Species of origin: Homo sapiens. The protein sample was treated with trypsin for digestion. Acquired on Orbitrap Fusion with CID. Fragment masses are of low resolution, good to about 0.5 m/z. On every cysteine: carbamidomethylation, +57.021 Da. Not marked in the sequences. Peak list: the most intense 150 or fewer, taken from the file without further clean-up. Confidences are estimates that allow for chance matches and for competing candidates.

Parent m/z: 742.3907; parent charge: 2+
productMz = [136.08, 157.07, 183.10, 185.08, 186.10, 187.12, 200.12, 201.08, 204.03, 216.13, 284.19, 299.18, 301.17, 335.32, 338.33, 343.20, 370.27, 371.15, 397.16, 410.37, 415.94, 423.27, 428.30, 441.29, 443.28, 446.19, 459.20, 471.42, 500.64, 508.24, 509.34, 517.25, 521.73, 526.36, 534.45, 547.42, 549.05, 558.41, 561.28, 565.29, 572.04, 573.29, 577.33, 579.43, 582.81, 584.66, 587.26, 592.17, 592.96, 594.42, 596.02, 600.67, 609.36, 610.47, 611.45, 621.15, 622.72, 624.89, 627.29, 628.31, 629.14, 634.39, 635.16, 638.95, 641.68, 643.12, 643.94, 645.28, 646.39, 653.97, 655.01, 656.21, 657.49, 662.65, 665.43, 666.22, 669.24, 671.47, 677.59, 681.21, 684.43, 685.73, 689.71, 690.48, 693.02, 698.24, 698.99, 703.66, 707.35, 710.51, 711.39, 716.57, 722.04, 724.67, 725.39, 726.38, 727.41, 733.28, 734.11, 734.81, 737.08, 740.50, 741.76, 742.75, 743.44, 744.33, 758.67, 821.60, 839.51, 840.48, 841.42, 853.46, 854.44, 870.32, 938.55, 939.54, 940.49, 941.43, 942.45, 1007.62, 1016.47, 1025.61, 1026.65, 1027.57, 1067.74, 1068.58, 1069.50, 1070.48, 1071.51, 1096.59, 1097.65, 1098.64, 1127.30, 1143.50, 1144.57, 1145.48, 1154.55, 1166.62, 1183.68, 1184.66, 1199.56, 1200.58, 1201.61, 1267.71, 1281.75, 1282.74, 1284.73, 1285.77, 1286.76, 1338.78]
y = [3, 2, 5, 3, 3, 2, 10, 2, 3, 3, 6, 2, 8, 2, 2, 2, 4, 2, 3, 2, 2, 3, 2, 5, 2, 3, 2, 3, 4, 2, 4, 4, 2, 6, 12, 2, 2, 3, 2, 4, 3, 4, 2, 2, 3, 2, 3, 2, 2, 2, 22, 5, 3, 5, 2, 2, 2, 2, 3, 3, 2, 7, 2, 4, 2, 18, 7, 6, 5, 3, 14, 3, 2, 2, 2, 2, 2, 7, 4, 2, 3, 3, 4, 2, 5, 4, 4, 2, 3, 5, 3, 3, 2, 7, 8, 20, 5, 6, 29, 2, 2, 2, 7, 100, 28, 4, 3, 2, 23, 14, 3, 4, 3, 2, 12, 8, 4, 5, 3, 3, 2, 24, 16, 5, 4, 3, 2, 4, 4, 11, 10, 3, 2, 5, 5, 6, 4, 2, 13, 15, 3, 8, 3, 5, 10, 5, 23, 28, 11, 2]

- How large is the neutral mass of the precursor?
  Applying (m/z − 1.00728) × 2 yields 1482.767 Da.

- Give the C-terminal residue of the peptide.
  That is lysine (K).

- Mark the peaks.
  183.10: b(2)-NH3
200.12: b(2)
301.17: b(3)
370.27: b(4)-H2O
397.16: y(3)
441.29: b(5)-H2O
459.20: b(5)
508.24: y(4)-H2O
526.36: y(4)
627.29: b(7)-H2O
628.31: b(7)-NH3
643.12: y(12)^2+
645.28: b(7)
726.38: y(6)
727.41: y(6) iso1
821.60: y(7)-H2O
839.51: y(7)
840.48: y(7) iso1
938.55: y(8)
939.54: y(8) iso1
941.43: b(10)-NH3
942.45: b(10)-NH3 iso1
1007.62: y(9)-H2O
1025.61: y(9)
1026.65: y(9) iso1
1070.48: b(11)-NH3
1096.59: y(10)
1097.65: y(10) iso1
1166.62: y(11)-NH3
1183.68: y(11)
1200.58: b(12)
1201.61: b(12) iso1
1267.71: y(12)-NH3
1284.73: y(12)

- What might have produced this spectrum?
  AQTSASVLAEELHK - 99%

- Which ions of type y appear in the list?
  y3, y4, y6, y7, y8, y9, y10, y11 and y12.

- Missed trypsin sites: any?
  Zero missed sites.